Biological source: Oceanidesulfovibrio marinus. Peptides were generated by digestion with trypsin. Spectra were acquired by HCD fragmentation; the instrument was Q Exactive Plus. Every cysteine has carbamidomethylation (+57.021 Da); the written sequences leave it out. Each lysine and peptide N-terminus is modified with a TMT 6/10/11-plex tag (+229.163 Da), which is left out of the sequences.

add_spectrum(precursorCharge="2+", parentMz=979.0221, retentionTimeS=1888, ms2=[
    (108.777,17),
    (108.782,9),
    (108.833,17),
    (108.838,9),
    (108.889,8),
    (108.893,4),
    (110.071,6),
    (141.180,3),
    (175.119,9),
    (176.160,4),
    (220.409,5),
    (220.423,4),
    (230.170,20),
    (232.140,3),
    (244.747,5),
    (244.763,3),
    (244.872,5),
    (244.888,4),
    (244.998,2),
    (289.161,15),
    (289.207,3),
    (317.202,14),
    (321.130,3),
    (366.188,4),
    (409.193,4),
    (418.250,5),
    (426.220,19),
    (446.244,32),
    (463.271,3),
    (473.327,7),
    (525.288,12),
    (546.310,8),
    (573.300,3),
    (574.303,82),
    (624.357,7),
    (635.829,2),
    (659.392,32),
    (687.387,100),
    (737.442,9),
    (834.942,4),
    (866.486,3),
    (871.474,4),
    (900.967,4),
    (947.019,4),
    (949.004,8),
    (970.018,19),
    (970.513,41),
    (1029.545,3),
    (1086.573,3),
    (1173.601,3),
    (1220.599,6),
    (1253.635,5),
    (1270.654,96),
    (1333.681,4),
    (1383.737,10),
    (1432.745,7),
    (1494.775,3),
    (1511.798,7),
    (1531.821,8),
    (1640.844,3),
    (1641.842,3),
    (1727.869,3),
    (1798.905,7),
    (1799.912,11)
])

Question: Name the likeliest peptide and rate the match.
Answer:
1. SEQIPSGYEIVVHGGR (99%)

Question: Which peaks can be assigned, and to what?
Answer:
ion	m/z
b4	687.387
y12	1270.654
b3	574.303
prec-NH3++	970.513
b2	446.244
a4	659.392
whole tag	230.170
y4	426.220
prec-H2O++	970.018
y3	289.161
b1	317.202
y5	525.288
y13	1383.737
y1	175.119
y7	737.442
a3	546.310
b12	1531.821
y14	1511.798
b11	1432.745
y6	624.357
b9	1220.599
Imm-H	110.071
a2	418.250
y12-NH3	1253.635
b13++	834.942
y4-NH3	409.193
b6	871.474
b10	1333.681
y15 isotope	1641.842
y8	866.486
a1	289.207
y10	1086.573
y11	1173.601
y15	1640.844
y2	232.140
y9	1029.545
y14-NH3	1494.775
y12++	635.829

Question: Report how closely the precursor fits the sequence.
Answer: With a calculated m/z of 979.0207, the error comes to +1.5 ppm.

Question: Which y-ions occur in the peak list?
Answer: y1, y2, y3, y4, y5, y6, y7, y8, y9, y10, y11, y12, y13, y14 and y15.

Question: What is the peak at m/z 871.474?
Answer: The ion observed at m/z 871.474 is b6. It represents the first 6 residues (SEQIPS), charge 1+.